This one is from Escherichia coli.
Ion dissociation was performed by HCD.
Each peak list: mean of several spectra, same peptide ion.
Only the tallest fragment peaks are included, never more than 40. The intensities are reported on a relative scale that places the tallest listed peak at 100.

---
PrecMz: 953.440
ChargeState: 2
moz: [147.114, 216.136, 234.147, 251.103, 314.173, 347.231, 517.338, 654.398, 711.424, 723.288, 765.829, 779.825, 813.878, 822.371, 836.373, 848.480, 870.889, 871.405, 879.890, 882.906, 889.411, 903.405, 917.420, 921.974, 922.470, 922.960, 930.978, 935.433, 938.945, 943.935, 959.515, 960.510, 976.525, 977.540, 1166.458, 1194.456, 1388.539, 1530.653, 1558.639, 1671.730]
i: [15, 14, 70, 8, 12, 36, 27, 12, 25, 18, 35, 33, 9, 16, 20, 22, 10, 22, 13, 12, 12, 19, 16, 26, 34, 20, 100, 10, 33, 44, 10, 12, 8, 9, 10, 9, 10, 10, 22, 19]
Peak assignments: y1 (147.114); y2-18 (216.136); y2 (234.147); y3 (347.231); y5 (517.338); y6 (654.398); y7 (711.424); y8 (848.480); y9-17 (959.515); y9-17 M+1 (960.510)
First choice: ACGAVDYFCQHGHGLISK
Probability correct: 0.90
Chemical formula: C83H124N24O24S2
Calculated mass: 1904.8662 Da
Intensity explained: 28%
Backbone bonds with an ion: 7 of 17
Species: Escherichia coli